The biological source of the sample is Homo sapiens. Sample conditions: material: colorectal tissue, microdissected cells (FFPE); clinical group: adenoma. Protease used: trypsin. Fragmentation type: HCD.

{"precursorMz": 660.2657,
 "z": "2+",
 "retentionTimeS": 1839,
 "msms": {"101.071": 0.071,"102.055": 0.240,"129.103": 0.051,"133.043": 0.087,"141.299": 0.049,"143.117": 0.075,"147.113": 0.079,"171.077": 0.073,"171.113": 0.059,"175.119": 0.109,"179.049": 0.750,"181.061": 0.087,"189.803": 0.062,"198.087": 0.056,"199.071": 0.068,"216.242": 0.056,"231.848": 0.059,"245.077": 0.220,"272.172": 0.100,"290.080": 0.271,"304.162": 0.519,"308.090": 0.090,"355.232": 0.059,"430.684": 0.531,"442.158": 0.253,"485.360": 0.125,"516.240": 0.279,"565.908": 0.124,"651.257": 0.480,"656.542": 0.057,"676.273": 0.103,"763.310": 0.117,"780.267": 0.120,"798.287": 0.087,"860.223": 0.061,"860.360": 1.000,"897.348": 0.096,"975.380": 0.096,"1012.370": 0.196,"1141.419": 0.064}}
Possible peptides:
* QSEDPSC[+57.0215]PN[+0.9840]ER (firm)
Modifications: carbamidomethylation on C7 and deamidation on N9
Calculated monoisotopic mass: 1318.5096 Da
Mass error: +5.5 ppm
Cleavages seen: 7 of 10
Source protein: Anoctamin-6 (ANO6, Q4KMQ2)
Organism: Homo sapiens
Observed mass: 1318.517 Da
Stretches of unproven order: Q1-E3, P8-N9
Assigned peaks: [(101.07, "a1"), (102.06, "E immonium"), (133.04, "C(cam) immonium"), (175.12, "y1"), (198.09, "b2-H2O"), (199.07, "b2-NH3"), (245.08, "int. ED"), (304.16, "y2"), (430.68, "y7^2+"), (442.16, "b4-H2O"), (516.24, "y4"), (651.26, "precursor-H2O^2+"), (676.27, "y5"), (763.31, "y6"), (860.36, "y7"), (975.38, "y8")]